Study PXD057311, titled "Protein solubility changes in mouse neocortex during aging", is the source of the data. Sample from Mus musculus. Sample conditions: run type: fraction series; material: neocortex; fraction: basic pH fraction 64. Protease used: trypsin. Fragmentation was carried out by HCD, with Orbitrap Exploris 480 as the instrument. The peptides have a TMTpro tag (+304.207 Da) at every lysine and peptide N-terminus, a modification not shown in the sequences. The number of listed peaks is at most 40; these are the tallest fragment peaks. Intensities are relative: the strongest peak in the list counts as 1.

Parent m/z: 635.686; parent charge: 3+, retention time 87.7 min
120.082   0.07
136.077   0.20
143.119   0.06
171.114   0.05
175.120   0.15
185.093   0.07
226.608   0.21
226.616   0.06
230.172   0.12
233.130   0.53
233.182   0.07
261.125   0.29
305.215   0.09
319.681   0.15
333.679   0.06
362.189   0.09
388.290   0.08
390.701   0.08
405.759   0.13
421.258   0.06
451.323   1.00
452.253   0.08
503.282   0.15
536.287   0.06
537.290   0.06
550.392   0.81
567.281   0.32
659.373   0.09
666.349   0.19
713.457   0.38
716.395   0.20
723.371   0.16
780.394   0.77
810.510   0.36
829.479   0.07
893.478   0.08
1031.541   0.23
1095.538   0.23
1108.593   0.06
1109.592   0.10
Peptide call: M[+15.9949]DVGGLSDPYVK, 0.99
Mods: oxidation on M1 | Calculated mass: 1904.0210 Da | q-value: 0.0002 | Observed mass: 1904.036 Da | Residues the ladder does not order: S7-D8
Interpreted peaks:
120.082   0.07 = unknown
136.077   0.20 = immonium Y
143.119   0.06 = int(GL-CO)
171.114   0.05 = int(GL)
175.120   0.15 = unknown
185.093   0.07 = unknown
226.608   0.21 = unknown
226.616   0.06 = unknown
230.172   0.12 = unknown
233.130   0.53 = int(PY-CO)
233.182   0.07 = unknown
261.125   0.29 = int(PY)
305.215   0.09 = whole tag
319.681   0.15 = unknown
333.679   0.06 = unknown
362.189   0.09 = unknown
388.290   0.08 = unknown
390.701   0.08 = unknown
405.759   0.13 = y4^2
421.258   0.06 = unknown
451.323   1.00 = y1
452.253   0.08 = b1
503.282   0.15 = b2-CH4SO
536.287   0.06 = unknown
537.290   0.06 = unknown
550.392   0.81 = y2
567.281   0.32 = b2
659.373   0.09 = b4-CH4SO
666.349   0.19 = b3
713.457   0.38 = y3
716.395   0.20 = b5-CH4SO
723.371   0.16 = b4
780.394   0.77 = b5
810.510   0.36 = y4
829.479   0.07 = b6-CH4SO
893.478   0.08 = b6
1031.541   0.23 = b8-CH4SO
1095.538   0.23 = b8
1108.593   0.06 = unknown
1109.592   0.10 = unknown